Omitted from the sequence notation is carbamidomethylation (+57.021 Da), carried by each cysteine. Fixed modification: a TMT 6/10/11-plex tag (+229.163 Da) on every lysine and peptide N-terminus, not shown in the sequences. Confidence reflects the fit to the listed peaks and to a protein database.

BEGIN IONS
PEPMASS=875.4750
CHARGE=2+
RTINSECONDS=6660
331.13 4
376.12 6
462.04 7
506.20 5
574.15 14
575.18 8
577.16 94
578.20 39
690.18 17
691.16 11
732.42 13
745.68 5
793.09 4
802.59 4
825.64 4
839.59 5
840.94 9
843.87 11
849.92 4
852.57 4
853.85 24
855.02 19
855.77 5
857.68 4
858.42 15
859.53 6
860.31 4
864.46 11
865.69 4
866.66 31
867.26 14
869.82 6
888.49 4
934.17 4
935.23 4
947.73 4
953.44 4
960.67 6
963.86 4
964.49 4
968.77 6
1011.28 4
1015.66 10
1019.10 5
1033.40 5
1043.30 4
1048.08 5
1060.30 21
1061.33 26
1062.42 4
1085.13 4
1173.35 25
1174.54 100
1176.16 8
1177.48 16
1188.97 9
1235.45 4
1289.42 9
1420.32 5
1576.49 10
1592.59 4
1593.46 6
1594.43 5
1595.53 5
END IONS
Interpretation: TMDLPFLETNALR
Reliability: 98%
Modifications: only the fixed ones | Mass error: +1.2 ppm | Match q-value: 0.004 | Neutral mass: 1748.935 Da | Residues the ladder does not order: P5-F6, L7-E8, T9-R13
Ions assigned: 577.16 b3; 578.20 b3 M+1; 866.66 parent-18^2; 1173.35 y10; 1060.30 y9; 690.18 b4; 574.15 y5; 867.26 parent-17^2; 462.04 b2; 1043.30 y9-17; 331.13 b1; 934.17 b6

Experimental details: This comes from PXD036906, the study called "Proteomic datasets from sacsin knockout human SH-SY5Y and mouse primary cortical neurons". In terms of species, the sample is from Mus musculus. Proteins were subjected to digestion with trypsin. For these spectra the fragmentation method was CID. MS2 resolution: low (0.5 m/z tolerance).